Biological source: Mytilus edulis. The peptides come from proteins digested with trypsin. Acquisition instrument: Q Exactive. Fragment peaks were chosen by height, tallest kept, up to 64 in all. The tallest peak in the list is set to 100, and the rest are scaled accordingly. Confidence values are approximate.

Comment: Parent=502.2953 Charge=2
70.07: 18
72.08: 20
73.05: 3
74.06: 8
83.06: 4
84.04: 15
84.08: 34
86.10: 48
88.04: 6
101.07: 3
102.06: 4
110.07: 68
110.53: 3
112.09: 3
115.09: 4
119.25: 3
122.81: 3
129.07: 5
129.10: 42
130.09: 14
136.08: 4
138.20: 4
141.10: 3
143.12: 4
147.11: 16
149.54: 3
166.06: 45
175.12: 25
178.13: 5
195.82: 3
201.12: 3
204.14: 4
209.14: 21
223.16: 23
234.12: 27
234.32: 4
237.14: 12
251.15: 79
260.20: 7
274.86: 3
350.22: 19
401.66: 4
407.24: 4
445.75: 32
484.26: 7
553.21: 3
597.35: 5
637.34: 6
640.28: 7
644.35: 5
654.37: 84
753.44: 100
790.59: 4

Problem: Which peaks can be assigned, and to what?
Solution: Imm-V 72.08, Imm-T 74.06, Imm-L/I 86.10, Imm-H 110.07, Imm-R-NH3 112.09, y1 175.12, internal-HV-CO 209.14, a2 223.16, y4-NH3²⁺ 234.12, internal-HV 237.14, b2 251.15, b3 350.22, b4 407.24, y8²⁺ 445.75, y4 484.26, y5 597.35, y6-NH3 637.34, y6 654.37, y7 753.44

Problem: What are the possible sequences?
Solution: IHVGIAHTR - very strong, 99%